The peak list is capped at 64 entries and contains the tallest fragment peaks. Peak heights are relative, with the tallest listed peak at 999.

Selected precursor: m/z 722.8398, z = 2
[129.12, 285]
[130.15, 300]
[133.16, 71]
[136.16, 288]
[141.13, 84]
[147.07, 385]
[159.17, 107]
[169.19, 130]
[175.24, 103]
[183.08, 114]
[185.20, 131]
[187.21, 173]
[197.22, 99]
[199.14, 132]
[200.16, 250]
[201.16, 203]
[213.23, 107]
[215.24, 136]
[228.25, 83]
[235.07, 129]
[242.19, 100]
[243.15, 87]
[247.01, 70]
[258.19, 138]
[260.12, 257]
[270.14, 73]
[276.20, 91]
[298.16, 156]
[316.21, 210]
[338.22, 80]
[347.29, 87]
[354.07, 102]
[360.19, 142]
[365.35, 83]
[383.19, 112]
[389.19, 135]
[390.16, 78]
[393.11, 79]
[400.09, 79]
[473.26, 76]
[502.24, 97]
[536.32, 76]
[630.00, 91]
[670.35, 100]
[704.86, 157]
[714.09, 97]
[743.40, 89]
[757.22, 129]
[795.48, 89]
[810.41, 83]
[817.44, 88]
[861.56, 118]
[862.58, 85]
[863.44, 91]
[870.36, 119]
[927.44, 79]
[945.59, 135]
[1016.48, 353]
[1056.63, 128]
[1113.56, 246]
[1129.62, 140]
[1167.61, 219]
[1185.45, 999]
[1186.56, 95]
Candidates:
#1 EGEIAQFLC(cam)DIK, carrying a sodium ion in place of a proton (+21.982 Da) at an undetermined site (prob. 0.90)
Protein: AH receptor-interacting protein (AIP, O00170)
Position in protein: 82-93
Organism: Homo sapiens
Explained peaks: 129.12: y1-H2O, 130.15: y1-NH3, 147.07: y1, 159.17: a2, 169.19: b2-H2O, 187.21: b2, 242.19: y2-H2O, 260.12: y2, 298.16: b3-H2O, 316.21: b3, 400.09: y6-H2O^2, 473.26: y7^2, 630.00: y10^2, 670.35: y5, 714.09: p-H2O^2, 817.44: y6, 870.36: b8-H2O, 927.44: y7-H2O, 945.59: y7, 1016.48: y8, 1129.62: y9, 1167.61: b10-H2O, 1185.45: b10, 1186.56: b10 13C

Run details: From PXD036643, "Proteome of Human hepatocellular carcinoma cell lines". Biological source: Homo sapiens. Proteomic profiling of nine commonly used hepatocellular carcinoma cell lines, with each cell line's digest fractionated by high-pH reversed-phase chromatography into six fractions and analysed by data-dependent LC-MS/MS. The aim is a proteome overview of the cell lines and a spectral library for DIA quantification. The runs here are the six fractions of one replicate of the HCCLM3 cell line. Experimental condition: run type: fraction series; strain: HCCLM3; material: cultured cells; health: hepatocellular carcinoma; medium: DMEM with 10% fetal bovine serum; extract: whole-cell lysate tryptic peptides, high-pH reversed-phase fractionated; fraction: 3. Enzyme: trypsin. Note that the data were acquired on Q Exactive HF with HCD fragmentation. Fragment tolerance: 0.5 m/z.